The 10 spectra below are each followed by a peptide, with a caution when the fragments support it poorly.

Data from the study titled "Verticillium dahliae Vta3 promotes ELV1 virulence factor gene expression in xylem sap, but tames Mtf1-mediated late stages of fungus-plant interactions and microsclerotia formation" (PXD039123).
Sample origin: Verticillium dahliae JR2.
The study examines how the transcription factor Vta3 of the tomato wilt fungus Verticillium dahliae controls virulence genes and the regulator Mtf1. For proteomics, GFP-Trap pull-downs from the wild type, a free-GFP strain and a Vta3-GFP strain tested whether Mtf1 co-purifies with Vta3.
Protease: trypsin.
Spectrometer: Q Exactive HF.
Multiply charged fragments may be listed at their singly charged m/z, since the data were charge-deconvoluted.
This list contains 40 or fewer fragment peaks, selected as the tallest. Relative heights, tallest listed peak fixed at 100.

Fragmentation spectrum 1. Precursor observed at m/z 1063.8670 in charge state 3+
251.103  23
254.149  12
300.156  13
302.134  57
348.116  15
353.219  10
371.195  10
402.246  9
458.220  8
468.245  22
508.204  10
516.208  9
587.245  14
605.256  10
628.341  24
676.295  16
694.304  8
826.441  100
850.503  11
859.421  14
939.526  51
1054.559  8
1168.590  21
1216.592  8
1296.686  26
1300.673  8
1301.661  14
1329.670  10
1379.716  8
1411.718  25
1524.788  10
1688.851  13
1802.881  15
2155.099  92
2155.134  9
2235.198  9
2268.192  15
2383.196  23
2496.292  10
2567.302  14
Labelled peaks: 402.246 -> y3 +LNR; 628.341 -> y5 +PE; 826.441 -> y7 +PT; 939.526 -> y8 +I; 1054.559 -> y9 +D; 1168.590 -> y10 +N; 1296.686 -> y11 +K; 1411.718 -> y12 +D; 1524.788 -> y13 +I; 1802.881 -> y15 +DY; 2155.099 -> y19; 2268.192 -> y20 +I; 2383.196 -> y21 +D; 2496.292 -> y22 +L; 302.134 -> b3 +SVD; 694.304 -> b7; 605.256 -> b6-H2O; 676.295 -> b7-H2O; 251.103 -> YS internal; 254.149 -> PGV internal; 300.156 -> ALD internal; 353.219 -> PGVV internal; 371.195 -> AALD internal; 468.245 -> PGVVD internal
Suggested sequence: SVDYSAALDIPGVVDYIDKNDIPTPELNR [99%]
Residues whose order the peaks leave open: S1-D3, Y4-A7, P11-V14, D15-Y16, P23-T24, P25-E26, L27-R29

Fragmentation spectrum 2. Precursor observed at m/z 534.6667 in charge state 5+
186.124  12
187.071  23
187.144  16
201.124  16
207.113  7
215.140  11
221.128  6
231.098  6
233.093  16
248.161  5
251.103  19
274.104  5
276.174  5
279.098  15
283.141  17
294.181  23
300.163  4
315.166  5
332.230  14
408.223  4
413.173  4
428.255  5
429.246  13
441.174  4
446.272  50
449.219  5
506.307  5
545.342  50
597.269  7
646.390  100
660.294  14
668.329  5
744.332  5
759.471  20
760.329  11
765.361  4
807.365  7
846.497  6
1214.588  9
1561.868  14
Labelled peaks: 332.230 -> y3 +GKK; 446.272 -> y4 +N; 545.342 -> y5 +V; 646.390 -> y6 +T; 759.471 -> y7 +L; 846.497 -> y8 +S; 279.098 -> b2 +YD; 760.329 -> b7; 429.246 -> y4-NH3; 251.103 -> a2; 186.124 -> KG internal; 187.071 -> GE internal; 187.144 -> IT-CO internal; 201.124 -> SL internal; 215.140 -> IT internal; 231.098 -> TE internal; 315.166 -> KGE internal; 441.174 -> DSTH internal
Suggested sequence: YDSTHGVFKGEITEDGSSLTVNGKK [90%]
Residues whose order the peaks leave open: Y1-D2, S3-V7, F8-S17, G23-K25

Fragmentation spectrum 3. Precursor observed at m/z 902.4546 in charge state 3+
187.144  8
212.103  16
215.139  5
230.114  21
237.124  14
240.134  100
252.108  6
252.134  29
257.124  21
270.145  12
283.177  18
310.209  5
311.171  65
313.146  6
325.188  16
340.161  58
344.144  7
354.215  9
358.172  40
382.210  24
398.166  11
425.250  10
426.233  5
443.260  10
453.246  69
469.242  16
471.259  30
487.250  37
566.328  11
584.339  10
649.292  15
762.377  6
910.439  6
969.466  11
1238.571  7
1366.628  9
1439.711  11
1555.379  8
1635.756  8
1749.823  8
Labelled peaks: 487.250 -> y6; 257.124 -> b3 +GAQ; 358.172 -> b4 +T; 471.259 -> b5 +I; 584.339 -> b6 +L; 1439.711 -> b13; 230.114 -> y3-H2O; 469.242 -> y6-H2O; 340.161 -> b4-H2O; 453.246 -> b5-H2O; 566.328 -> b6-H2O; 443.260 -> a5; 187.144 -> TI-CO internal; 215.139 -> TI internal; 240.134 -> PAA internal; 252.134 -> PAT-H2O internal; 270.145 -> PAT internal; 311.171 -> PAAA internal; 344.144 -> LDD internal; 382.210 -> PAAAA internal; 398.166 -> PGDQ internal
Suggested sequence: GAQTILDDINQNRPGDQPATLPAAAAS [60%]; alternatively anything else [40%]

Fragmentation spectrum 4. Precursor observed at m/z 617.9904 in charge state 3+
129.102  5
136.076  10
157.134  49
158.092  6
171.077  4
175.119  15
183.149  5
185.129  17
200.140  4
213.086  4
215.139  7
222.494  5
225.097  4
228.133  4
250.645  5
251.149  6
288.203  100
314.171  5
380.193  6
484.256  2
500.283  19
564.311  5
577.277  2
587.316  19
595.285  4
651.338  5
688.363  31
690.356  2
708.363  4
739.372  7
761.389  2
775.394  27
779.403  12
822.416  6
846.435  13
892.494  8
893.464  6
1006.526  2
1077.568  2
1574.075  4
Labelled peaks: 175.119 -> y1 +R; 288.203 -> y2 +L; 500.283 -> y4 +PD; 250.645 -> y4^2; 587.316 -> y5 +S; 688.363 -> y6 +T; 775.394 -> y7 +S; 846.435 -> y8 +A; 185.129 -> b2 +AI; 314.171 -> b3 +E; 564.311 -> b5 +LH; 651.338 -> b6 +S; 779.403 -> b7 +Q; 892.494 -> b8 +L; 1006.526 -> b9 +N; 1077.568 -> b10 +A; 158.092 -> y1-NH3; 761.389 -> b7-H2O; 157.134 -> a2; 200.140 -> LN-CO internal; 213.086 -> PD internal; 225.097 -> HS internal; 228.133 -> LN internal; 251.149 -> LH internal; 380.193 -> ELH internal
Suggested sequence: AIELHSQLNASTSPDLR [99%]
Residues whose order the peaks leave open: A1-I2, L4-H5, P14-D15

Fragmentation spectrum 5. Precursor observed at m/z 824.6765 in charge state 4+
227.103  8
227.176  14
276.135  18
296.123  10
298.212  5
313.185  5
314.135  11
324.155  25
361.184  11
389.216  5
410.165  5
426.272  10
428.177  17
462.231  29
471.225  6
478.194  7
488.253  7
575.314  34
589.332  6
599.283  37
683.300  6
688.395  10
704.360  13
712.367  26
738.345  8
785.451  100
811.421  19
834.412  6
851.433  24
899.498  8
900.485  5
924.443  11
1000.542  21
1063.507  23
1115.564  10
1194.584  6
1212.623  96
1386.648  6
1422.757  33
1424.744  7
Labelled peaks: 361.184 -> y3 +GER; 462.231 -> y4 +T; 575.314 -> y5 +L; 688.395 -> y6 +L; 785.451 -> y7 +P; 899.498 -> y8 +N; 1000.542 -> y9 +T; 1115.564 -> y10 +D; 1212.623 -> y11 +P; 1422.757 -> y13 +PL; 227.176 -> b2 +IL; 298.212 -> b3 +A; 426.272 -> b4 +Q; 589.332 -> b5 +Y; 704.360 -> b6 +D; 851.433 -> b7 +F; 1063.507 -> b9 +PD; 1386.648 -> b12 +PPE; 227.103 -> PE internal; 276.135 -> FQ internal; 296.123 -> PDT-H2O internal; 313.185 -> LAQ internal; 314.135 -> PDT internal; 324.155 -> PPE internal; 389.216 -> FQL internal; 428.177 -> PDTN internal; 471.225 -> PPEF internal; 478.194 -> AQYD internal; 599.283 -> PPEFQ internal; 683.300 -> PDPPEF internal; 712.367 -> PPEFQL internal
Suggested sequence: ILAQYDFPDPPEFQLVPLPDTNPLLTGER [99%]
Residues whose order the peaks leave open: P8-D9, P10-E12, F13-V16, P17-L18, G27-R29

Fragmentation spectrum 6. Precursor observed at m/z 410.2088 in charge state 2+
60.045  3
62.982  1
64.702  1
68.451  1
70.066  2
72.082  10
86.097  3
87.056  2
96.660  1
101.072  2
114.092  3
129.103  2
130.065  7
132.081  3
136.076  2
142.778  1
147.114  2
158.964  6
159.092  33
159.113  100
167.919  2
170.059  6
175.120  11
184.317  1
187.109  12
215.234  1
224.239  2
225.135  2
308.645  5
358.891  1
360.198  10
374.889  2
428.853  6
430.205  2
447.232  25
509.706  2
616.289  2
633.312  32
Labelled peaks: 175.120 -> y1 +R; 360.198 -> y3 +GQ; 447.232 -> y4 +S; 633.312 -> y5 +W; 187.109 -> b2 +SV; 430.205 -> y4-NH3; 616.289 -> y5-NH3; 308.645 -> y5-NH3^2; 60.045 -> a1; 159.113 -> a2; 72.082 -> immonium V; 101.072 -> immonium Q; 159.092 -> immonium W
Suggested sequence: SVWSGQR [98%]
Residues whose order the peaks leave open: S1-V2, G5-Q6

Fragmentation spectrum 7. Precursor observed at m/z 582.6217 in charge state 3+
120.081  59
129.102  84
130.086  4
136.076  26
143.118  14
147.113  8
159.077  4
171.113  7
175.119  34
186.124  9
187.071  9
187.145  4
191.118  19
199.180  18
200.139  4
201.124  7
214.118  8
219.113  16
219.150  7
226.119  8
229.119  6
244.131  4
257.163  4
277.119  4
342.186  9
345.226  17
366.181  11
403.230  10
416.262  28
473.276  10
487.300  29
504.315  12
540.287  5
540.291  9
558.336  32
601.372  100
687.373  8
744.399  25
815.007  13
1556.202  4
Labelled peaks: 175.119 -> y1 +R; 345.226 -> y3 +AV; 416.262 -> y4 +A; 487.300 -> y5 +A; 558.336 -> y6 +A; 687.373 -> y7 +E; 744.399 -> y8 +G; 219.113 -> b2 +FA; 366.181 -> b3 +F; 257.163 -> y2-NH3; 191.118 -> a2; 143.118 -> AV-CO internal; 159.077 -> SA internal; 171.113 -> AV internal; 187.071 -> GE internal; 201.124 -> VE-CO internal; 214.118 -> AAA internal; 229.119 -> VE internal; 120.081 -> immonium F; 136.076 -> immonium Y
Suggested sequence: FAFVEYSSAGEAAAAVR [99%]
Residues whose order the peaks leave open: F1-A2, V4-A9, A15-V16

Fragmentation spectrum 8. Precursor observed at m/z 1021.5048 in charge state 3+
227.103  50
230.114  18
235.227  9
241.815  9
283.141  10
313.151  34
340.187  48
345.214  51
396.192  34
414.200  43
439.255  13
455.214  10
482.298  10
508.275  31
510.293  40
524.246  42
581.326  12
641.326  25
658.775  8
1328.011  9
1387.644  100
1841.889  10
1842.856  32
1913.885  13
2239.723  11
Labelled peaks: 345.214 -> y3 +PTK; 508.275 -> y4 +Y; 1387.644 -> y11; 313.151 -> b3 +(ac)-AAQ; 414.200 -> b4 +T; 641.326 -> b6 +QV; 396.192 -> b4-H2O; 524.246 -> b5-H2O; 227.103 -> PE internal; 230.114 -> QT internal; 340.187 -> PEL internal; 439.255 -> PELV internal; 455.214 -> PELD internal; 510.293 -> PELVA internal
Suggested sequence: (ac)-AAQTQVAPELVAPELDPKYDNFDYPTK [90%]
Residues whose order the peaks leave open: A1-Q3, Q5-V6, A7-D16, P17-D23, P25-K27

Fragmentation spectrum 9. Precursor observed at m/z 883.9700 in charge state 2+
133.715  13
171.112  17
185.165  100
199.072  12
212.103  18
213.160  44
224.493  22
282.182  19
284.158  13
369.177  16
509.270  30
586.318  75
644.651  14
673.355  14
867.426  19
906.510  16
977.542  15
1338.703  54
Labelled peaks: 509.270 -> y5; 906.510 -> y9; 977.542 -> y10 +A; 1338.703 -> y13 +PTY; 213.160 -> b2 +LV; 282.182 -> b3-H2O; 185.165 -> a2; 171.112 -> GL internal
Suggested sequence: LVSEPTYANGLIGGFTK [90%]
Residues whose order the peaks leave open: L1-V2, S3-E4, P5-Y7, N9-I12, G13-K17

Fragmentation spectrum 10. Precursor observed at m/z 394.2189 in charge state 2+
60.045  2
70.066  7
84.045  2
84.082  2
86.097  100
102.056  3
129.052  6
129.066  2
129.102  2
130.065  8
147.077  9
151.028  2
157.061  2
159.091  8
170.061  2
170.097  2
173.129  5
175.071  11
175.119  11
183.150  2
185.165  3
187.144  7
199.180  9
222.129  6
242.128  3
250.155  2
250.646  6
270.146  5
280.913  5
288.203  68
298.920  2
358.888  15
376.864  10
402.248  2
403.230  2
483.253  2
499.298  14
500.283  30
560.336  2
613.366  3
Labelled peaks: 175.119 -> y1 +R; 288.203 -> y2 +L; 403.230 -> y3 +D; 500.283 -> y4 +P; 250.646 -> y4^2; 613.366 -> y5 +L; 175.071 -> b2 +SS; 483.253 -> y4-NH3; 157.061 -> b2-H2O; 270.146 -> b3-H2O; 60.045 -> a1; 147.077 -> a2; 70.066 -> immonium P; 86.097 -> immonium L/I
Suggested sequence: SSLPDLR [99%]
Residues whose order the peaks leave open: none